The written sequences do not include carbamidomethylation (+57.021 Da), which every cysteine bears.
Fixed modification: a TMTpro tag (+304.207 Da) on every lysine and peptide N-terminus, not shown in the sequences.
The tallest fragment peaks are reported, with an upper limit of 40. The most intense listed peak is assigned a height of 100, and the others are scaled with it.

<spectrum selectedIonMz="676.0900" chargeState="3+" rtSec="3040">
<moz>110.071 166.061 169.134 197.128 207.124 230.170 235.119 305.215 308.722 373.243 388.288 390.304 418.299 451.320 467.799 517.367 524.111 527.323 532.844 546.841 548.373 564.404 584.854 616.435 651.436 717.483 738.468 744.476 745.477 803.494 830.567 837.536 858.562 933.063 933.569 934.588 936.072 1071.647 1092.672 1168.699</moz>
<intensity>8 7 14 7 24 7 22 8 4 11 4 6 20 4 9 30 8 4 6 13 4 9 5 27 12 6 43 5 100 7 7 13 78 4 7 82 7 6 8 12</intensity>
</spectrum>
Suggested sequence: LVVELPHPVSSKL
Est. probability: 99%
PTMs: only the fixed ones; Molecular formula: C82[13C]14H162N18[15N]4O24; Calculated mass: 2025.2483 Da; Precursor mass error: -0.1 ppm; Bond coverage: 11 of 12; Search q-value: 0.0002; Protein: Prostaglandin reductase-3 (Ptgr3, Q8BGC4); Position in protein: 365-377; Organism: Mus musculus
Peak assignments: 110.071 [imm H] | 169.134 [internal-PV-CO] | 197.128 [internal-PV] | 207.124 [internal-PH-CO] | 235.119 [internal-PH] | 305.215 [cleaved tag] | 390.304 [a1] | 418.299 [b1] | 467.799 [y6(2+)] | 517.367 [b2] | 527.323 [y7-H2O(2+)] | 546.841 [b7(2+)] | 564.404 [y2] | 584.854 [y8(2+)] | 616.435 [b3] | 651.436 [y3] | 717.483 [a4] | 738.468 [y4] | 745.477 [b4] | 803.494 [internal-PVSSK] | 830.567 [a5] | 837.536 [y5] | 858.562 [b5] | 934.588 [y6] | 1071.647 [y7] | 1092.672 [b7] | 1168.699 [y8]

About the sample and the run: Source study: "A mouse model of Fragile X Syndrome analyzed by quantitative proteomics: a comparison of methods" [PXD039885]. Derived from Mus musculus. Conditions of this sample: material: cerebellum; tmt mix: wild type and Fmr1 knockout. Enzyme: trypsin. Instrument: Orbitrap Eclipse; fragmentation: HCD.